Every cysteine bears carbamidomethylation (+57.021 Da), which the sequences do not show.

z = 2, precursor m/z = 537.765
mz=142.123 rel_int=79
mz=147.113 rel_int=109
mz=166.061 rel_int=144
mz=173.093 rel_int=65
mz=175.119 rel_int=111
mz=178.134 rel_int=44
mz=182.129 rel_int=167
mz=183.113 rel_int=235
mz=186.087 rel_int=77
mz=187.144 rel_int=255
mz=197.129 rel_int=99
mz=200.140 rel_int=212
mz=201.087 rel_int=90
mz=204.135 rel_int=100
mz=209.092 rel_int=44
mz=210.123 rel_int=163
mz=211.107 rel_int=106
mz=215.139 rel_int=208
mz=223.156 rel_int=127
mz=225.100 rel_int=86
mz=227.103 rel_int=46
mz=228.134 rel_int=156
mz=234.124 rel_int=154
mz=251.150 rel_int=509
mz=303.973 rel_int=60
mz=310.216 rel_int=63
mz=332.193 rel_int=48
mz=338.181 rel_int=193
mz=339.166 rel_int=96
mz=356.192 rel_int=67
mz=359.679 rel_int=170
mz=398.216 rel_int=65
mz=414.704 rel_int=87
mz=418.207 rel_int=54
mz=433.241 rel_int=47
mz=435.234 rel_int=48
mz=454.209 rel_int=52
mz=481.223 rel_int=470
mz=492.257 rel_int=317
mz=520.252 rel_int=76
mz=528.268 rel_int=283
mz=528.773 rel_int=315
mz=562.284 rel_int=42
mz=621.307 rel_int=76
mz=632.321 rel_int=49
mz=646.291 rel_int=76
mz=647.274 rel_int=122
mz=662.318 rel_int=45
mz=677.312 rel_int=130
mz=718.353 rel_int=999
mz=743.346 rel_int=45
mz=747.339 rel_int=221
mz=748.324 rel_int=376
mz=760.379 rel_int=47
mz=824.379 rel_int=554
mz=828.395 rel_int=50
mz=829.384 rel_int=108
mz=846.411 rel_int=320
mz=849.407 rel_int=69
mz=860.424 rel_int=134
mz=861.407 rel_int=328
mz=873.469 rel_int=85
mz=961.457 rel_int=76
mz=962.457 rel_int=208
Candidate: LHFDETQGK
Confidence in the match: 99%
Alternative assignments: nothing close
Bonds covered: 8 of 8 | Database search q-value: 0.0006 | Protein: Structural maintenance of chromosomes flexible hinge domain-containing protein 1 (SMCHD1, A0AAA9RTW0) | Protein's organism: Bos taurus
Marked peaks: 147.11 is y(1) | 204.14 is y(2) | 223.16 is a(2) | 251.15 is b(2) | 332.19 is y(3) | 398.22 is b(3) | 433.24 is y(4) | 481.22 is y(8)(2+) | 562.28 is y(5) | 677.31 is y(6) | 824.38 is y(7)

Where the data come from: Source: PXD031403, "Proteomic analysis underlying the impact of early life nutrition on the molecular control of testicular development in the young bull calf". The analysed material came from Bos taurus. The sample: material: testes parenchyma. Protein digestion was performed with trypsin. Spectra from Q Exactive, fragmentation method HCD.